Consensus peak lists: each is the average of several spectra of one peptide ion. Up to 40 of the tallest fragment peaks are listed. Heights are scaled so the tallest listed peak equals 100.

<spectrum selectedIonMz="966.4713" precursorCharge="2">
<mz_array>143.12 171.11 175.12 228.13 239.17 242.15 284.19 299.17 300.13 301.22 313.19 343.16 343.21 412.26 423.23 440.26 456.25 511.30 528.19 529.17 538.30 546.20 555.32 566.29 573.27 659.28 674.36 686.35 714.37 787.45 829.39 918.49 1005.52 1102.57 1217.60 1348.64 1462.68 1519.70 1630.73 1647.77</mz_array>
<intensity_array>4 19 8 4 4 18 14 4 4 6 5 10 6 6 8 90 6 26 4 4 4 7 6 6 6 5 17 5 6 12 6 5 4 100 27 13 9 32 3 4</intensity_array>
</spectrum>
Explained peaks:
a(2) 143.12
b(2) 171.11
y(1) 175.12
internal LQ 242.15
b(3) 284.19
internal LQG 299.17
internal ALQ 313.19
y(3) 343.21
b(4) 412.26
y(4)-NH3 423.23
y(4) 440.26
y(5) 511.30
b(6)-H2O 566.29
y(6) 674.36
y(7) 787.45
y(8) 918.49
y(9) 1005.52
y(10) 1102.57
y(11) 1217.60
y(12) 1348.64
y(15)-H2O 1630.73
Candidate: VALQGN(+0.98)MDPSMLYAPPAR
Estimated probability: 90%
Not ruled out: VALQ(+0.98)GNMDPSMLYAPPAR, 5%
The peaks do not settle the modification site.
Modified residues: deamidation on N6 | Formula: C84H134N22O26S2 | Monoisotopic mass: 1930.9281 Da | Intensity explained: 75% | Stretches of unproven order: V1-A2, G5-N6, P16-A17

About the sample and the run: Material from Escherichia coli was analysed. Fragmentation technique: HCD.